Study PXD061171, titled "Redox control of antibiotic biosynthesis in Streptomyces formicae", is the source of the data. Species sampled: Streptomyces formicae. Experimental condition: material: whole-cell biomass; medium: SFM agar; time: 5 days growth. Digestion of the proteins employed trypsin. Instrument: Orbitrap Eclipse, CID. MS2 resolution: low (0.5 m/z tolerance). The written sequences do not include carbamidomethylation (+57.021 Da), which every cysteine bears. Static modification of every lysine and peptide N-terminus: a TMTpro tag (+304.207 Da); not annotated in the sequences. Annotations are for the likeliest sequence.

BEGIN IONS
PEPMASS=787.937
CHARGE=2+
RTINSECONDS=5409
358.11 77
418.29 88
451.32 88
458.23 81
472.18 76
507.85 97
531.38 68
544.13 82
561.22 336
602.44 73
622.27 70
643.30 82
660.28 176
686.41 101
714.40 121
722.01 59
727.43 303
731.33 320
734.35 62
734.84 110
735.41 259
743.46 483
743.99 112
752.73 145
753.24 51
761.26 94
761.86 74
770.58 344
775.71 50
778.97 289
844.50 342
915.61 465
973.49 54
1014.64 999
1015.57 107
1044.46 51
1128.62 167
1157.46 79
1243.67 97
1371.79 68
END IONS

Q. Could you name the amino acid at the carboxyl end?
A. Alanine [A].

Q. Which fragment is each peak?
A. y5+ = 561.22 | y6+ = 660.28 | y7+ = 731.33 | y9+ = 973.49 | y10+ = 1044.46 | y11+ = 1157.46 | b1+ = 418.29 | b2+ = 531.38 | b3+ = 602.44 | b6+ = 915.61 | b7+ = 1014.64 | b8+ = 1128.62 | b9+ = 1243.67 | b10+ = 1371.79 | y5-NH3+ = 544.13 | y6-NH3+ = 643.30 | b4-NH3+ or y7-NH3+ = 714.40 | b5+ or y8+ = 844.50 | prec-H2O++ = 778.97 | b7+ isotope = 1015.57

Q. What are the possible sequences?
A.
- ILAELAVNDQNA | secure, 99%

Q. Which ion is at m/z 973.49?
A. At m/z 973.49 the ion is y9+, which denotes the last 9 residues (ELAVNDQNA), charge 1+.

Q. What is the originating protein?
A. Large ribosomal subunit protein bL20 (rplT, A0A291Q4I2), residues 94 to 105.